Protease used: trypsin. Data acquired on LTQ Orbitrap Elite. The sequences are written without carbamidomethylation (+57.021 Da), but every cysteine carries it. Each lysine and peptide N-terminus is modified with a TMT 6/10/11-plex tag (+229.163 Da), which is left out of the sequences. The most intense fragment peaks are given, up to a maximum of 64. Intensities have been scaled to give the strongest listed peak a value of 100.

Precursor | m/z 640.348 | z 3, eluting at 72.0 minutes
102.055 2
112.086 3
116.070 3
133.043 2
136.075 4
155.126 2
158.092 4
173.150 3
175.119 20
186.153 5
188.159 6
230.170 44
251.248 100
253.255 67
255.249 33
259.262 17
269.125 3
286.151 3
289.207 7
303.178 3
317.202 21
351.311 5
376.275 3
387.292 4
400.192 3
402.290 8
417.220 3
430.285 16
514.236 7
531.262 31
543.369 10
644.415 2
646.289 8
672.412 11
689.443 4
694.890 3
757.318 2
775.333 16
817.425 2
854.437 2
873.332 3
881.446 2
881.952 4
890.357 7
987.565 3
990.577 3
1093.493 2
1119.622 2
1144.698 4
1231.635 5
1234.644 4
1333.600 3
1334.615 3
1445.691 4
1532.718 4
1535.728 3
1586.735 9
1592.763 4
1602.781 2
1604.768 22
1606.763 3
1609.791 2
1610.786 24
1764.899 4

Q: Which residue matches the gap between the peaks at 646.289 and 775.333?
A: The distance between the peaks is 129.044, which fits the residue mass of glutamate (E), 129.043.

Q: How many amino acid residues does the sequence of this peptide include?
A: The peptide is 12 residues long.

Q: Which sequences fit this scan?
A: SLLEKDEDNNQR [confident]

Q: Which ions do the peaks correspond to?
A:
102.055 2 immonium E
112.086 3 immonium R-NH3
116.070 3 ?
133.043 2 ?
136.075 4 ?
155.126 2 ?
158.092 4 y1-NH3
173.150 3 ?
175.119 20 y1
186.153 5 ?
188.159 6 ?
230.170 44 intact tag
251.248 100 ?
253.255 67 ?
255.249 33 ?
259.262 17 ?
269.125 3 ?
286.151 3 y2-NH3
289.207 7 a1
303.178 3 y2
317.202 21 b1
351.311 5 ?
376.275 3 ?
387.292 4 ?
400.192 3 y3-NH3
402.290 8 a2
417.220 3 y3
430.285 16 b2
514.236 7 y4-NH3
531.262 31 y4
543.369 10 b3
644.415 2 a4
646.289 8 y5
672.412 11 b4
689.443 4 ?
694.890 3 b8^2
757.318 2 y6-H2O
775.333 16 y6
817.425 2 ?
854.437 2 ?
873.332 3 y7-NH3
881.446 2 ?
881.952 4 ?
890.357 7 y7
987.565 3 ?
990.577 3 ?
1093.493 2 ?
1119.622 2 ?
1144.698 4 b6
1231.635 5 ?
1234.644 4 ?
1333.600 3 ?
1334.615 3 ?
1445.691 4 ?
1532.718 4 ?
1535.728 3 ?
1586.735 9 ?
1592.763 4 ?
1602.781 2 ?
1604.768 22 ?
1606.763 3 ?
1609.791 2 ?
1610.786 24 ?
1764.899 4 ?

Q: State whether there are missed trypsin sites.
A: 1, after K5.